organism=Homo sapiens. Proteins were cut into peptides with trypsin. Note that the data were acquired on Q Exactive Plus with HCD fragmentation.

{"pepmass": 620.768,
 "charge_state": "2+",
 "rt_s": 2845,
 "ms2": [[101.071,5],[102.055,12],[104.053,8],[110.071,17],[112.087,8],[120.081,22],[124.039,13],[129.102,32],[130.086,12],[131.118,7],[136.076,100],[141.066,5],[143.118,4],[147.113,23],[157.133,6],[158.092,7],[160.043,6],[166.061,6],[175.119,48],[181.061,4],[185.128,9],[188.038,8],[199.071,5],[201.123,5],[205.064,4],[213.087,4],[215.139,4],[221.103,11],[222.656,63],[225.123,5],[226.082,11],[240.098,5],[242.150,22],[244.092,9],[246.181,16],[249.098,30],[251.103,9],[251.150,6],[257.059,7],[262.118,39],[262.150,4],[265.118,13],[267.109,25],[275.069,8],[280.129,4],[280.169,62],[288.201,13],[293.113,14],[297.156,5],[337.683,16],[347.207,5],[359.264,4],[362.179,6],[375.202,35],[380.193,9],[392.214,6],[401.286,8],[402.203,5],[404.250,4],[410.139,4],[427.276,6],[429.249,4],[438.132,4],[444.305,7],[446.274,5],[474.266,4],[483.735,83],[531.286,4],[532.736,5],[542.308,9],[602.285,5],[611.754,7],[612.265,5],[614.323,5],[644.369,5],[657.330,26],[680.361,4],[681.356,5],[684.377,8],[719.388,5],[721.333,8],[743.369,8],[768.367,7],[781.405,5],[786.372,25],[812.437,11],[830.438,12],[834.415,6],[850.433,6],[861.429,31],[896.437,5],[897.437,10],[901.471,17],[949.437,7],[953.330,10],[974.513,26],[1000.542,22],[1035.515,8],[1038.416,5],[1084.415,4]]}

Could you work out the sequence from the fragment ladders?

Precursor record: m/z 620.768 | charge 2+ | neutral mass 1239.521 Da.

y ions: C-terminus first, starting mass water plus a proton (19.018):
y1 175.119: +156.101 = R
y2 288.201: +113.082 = L/I
y3 444.305: +156.104 = R
From the last y ion up to MH+: 796.22 = an unassigned stretch

b ladder, read from the N-terminal end, beginning with a proton (1.007):
b1 160.043: +159.036 = M with the terminal +27.99
b2 275.069: +115.026 = D
b3 438.132: +163.063 = Y
b? 953.330: +515.198 = an unassigned stretch
Going from the last b ion to the whole peptide (MH+ minus water): 269.19 = a mass that would fit L/I + R

The complement of y 444.305 lies 359.10 from b 438.132: an unassigned stretch

The steps fix (fo)-MDY(359.10 Da)RLR, where a mass stands for residues that they leave open. I and L are not distinguished.

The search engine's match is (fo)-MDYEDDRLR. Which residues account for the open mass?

359.10 Da is EDD, whose residues add up to 359.096.
The whole peptide comes to 1239.519 Da, against 1239.521 measured.

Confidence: 85%
Identified fragments: 136.076 Imm-Y | 483.735 y7^2 | 280.169 y4^2 | 175.119 y1 | 657.330 y5-NH3 | 786.372 y6-NH3 | 337.683 y5^2 | 288.201 y2 | 102.055 Imm-E | 953.330 b7 | 542.308 y4-NH3 | 104.053 Imm-M | 112.087 Imm-R-NH3 | 275.069 b2 | 949.437 y7-NH3 | 257.059 b2-H2O | 444.305 y3 | 158.092 y1-NH3 | 160.043 b1 | 427.276 y3-NH3 | 532.736 y8-NH3^2 | 402.203 y6^2 | 438.132 b3 | 410.139 a3